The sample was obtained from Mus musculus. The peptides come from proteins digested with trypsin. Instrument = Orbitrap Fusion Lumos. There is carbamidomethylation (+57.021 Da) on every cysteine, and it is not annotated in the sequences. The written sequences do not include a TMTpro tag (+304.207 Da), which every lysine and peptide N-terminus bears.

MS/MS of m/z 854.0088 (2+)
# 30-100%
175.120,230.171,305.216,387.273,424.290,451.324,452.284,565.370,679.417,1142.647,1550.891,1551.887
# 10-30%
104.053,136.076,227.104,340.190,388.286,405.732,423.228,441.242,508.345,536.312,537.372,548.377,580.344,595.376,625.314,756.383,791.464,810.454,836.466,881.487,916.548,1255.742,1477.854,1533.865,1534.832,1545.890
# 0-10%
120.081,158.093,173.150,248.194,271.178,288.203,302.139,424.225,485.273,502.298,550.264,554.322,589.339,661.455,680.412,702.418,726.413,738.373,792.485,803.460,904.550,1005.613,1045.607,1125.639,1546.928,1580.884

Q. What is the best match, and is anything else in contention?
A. FIPEITISDVLR
Certainty: almost certain, 99%

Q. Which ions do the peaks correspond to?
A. 175.120 y1, 288.203 y2, 387.273 y3, 502.298 y4, 589.339 y5, 702.418 y6, 803.460 y7, 916.548 y8, 1142.647 y10, 1255.742 y11, 452.284 b1, 565.370 b2, 791.464 b4, 904.550 b5, 158.093 y1-NH3, 271.178 y2-NH3, 485.273 y4-NH3, 424.290 a1, 537.372 a2, 227.104 int PE, 302.139 int SDV, 340.190 int IPE, 554.322 int PEITI, 120.081 Imm-F, 305.216 tag ion

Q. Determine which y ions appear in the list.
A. y1, y2, y3, y4, y5, y6, y7, y8, y10 and y11.

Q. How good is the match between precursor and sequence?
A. Expected m/z 854.0042; deviation +5.3 ppm.